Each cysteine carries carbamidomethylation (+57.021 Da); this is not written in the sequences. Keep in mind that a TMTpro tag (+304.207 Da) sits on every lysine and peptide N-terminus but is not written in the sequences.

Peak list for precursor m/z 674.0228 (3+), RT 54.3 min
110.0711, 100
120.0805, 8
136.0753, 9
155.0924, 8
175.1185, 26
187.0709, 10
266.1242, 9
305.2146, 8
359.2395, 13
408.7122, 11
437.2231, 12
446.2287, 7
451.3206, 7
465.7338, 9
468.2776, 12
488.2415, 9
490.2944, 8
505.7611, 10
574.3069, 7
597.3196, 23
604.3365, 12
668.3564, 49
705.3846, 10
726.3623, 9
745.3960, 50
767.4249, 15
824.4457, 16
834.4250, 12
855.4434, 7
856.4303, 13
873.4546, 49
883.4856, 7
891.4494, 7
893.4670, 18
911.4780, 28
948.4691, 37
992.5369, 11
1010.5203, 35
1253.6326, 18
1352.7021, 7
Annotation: imm(H) at 110.0711, y6 at 745.3960, b3 at 668.3564, y7 at 873.4546, y8 at 1010.5203, b6 at 911.4780, y1 at 175.1185, b2 at 597.3196, y11 at 1253.6326, b6-H2O at 893.4670, b5 at 824.4457, b4 at 767.4249, y3 at 359.2395, y7-NH3 at 856.4303, b1 at 468.2776, b7-H2O at 992.5369, y8²⁺ at 505.7611, internal-HQ at 266.1242, imm(Y) at 136.0753, intact tag at 305.2146, a6 at 883.4856, y12 at 1352.7021, b8²⁺ at 574.3069, y7-H2O at 855.4434
Possible identities:
- YEAVGSVHQAWEAIR	very strong, 99%
Molecular formula: C85[13C]7H139N23[15N]2O26
Precursor error: -1.6 ppm
Share of listed intensity explained: 75%
Cleavages seen: 11 of 14
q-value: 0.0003
Species: Homo sapiens
Measured neutral mass: 2019.047 Da

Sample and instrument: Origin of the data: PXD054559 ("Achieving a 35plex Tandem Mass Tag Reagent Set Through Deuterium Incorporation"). The sample was sourced from Homo sapiens. Sample details: material: cells. The proteins underwent trypsin digestion. Note that fragmentation was by HCD.